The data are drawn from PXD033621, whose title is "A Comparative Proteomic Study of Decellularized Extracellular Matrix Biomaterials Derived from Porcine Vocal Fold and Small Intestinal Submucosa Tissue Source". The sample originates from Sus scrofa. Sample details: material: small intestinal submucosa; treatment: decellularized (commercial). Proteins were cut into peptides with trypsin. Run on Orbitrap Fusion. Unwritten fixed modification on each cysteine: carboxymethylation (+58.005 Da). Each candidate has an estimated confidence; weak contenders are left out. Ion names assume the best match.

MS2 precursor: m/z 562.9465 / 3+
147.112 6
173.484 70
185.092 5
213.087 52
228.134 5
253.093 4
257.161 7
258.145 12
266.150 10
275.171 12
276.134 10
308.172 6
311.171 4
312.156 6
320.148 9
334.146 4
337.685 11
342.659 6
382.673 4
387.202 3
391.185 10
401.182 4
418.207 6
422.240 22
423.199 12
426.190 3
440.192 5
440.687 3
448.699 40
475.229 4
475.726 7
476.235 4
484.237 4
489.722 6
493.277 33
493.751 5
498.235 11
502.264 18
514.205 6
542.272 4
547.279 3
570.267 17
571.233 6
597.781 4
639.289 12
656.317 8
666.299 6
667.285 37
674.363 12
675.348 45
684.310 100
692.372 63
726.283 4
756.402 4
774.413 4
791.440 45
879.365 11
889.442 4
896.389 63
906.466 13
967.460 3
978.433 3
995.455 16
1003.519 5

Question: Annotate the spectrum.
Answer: y(1) 147.112, y(2) 275.171, y(3) 422.240, y(4) 493.277, y(6) 692.372, y(7) 791.440, y(8) 906.466, y(9) 1003.519, y(9)(2+) 502.264, b(3) 308.172, b(4) 423.199, b(5) 570.267, b(6) 684.310, b(6)(2+) 342.659, b(7)(2+) 391.185, b(8) 896.389, b(8)(2+) 448.699, b(9) 995.455, b(9)(2+) 498.235, b(11)(2+) 597.781, y(2)-H2O 257.161, y(2)-NH3 258.145, y(6)-NH3 675.348, y(7)-NH3 774.413, y(8)-NH3 889.442, y(9)-NH3(2+) 493.751, b(6)-H2O 666.299, b(6)-NH3 667.285, b(6)-NH3(2+) 334.146, b(7)-NH3(2+) 382.673, b(8)-NH3 879.365, b(9)-NH3 978.433, b(9)-NH3(2+) 489.722, a(5) 542.272, a(6) 656.317, a(9) 967.460, internal-PD-CO 185.092, internal-PD 213.087, internal-VQ 228.134, internal-HD 253.093, internal-FQ 276.134, internal-PDV 312.156, internal-QAAF 418.207, internal-HDFN 514.205

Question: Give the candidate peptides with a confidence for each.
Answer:
1) LGHDFNPDVQAAFQK (0.99)

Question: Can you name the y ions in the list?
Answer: y1, y2, y3, y4, y6, y7, y8 and y9.

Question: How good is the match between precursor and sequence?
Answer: Referenced to the computed m/z of 562.9460, the error is +0.9 ppm.